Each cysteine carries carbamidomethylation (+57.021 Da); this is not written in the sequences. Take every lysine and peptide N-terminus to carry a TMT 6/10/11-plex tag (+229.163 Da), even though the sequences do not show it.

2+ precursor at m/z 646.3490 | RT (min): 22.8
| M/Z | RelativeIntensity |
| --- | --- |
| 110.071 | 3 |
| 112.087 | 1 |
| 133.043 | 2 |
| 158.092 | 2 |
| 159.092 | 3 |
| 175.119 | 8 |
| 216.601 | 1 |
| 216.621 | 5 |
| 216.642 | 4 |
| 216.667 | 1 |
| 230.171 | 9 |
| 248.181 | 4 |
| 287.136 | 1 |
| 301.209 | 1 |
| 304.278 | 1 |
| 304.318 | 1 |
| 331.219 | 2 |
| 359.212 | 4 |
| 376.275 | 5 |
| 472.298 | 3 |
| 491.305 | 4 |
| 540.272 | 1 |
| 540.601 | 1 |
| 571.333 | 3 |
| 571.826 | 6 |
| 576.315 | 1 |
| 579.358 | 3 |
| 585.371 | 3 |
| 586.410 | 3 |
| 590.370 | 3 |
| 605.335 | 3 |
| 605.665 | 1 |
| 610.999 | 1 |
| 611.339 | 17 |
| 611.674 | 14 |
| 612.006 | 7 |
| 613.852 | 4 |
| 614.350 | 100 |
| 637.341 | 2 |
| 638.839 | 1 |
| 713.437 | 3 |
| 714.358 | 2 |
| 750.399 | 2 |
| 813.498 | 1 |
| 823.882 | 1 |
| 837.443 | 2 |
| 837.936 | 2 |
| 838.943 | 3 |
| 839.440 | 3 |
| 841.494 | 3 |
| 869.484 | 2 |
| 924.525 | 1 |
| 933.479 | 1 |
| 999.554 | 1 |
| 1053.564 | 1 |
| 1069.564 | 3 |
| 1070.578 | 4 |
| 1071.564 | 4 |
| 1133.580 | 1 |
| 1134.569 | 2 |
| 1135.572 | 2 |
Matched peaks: 112.087 [R-NH3 immonium]; 158.092 [y1-NH3]; 175.119 [y1]; 230.171 [intact tag]; 287.136 [y2-NH3]; 331.219 [a1]; 359.212 [b1]; 472.298 [b2]; 614.350 [p-CH4SO++]; 637.341 [p-H2O++]; 713.437 [b4]; 813.498 [a5]; 841.494 [b5]; 869.484 [y7-CH4SO]; 933.479 [y7]
ID: ELLQQM[+15.9949]ER
ID confidence: 90%
Modifications: oxidation on M6; Monoisotopic mass: 1290.6805 Da; Explained intensity: 50%; Backbone bonds with an ion: 5 of 7; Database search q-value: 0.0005; Measured neutral mass: 1290.683 Da

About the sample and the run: Sample origin: Rattus norvegicus. The sample: material: adenohypophysis; multiplexed conditions: negative control and GnRH (gonadorelin) treated. Proteins were subjected to digestion with trypsin. Fragment spectra were generated by HCD and measured on Q Exactive HF.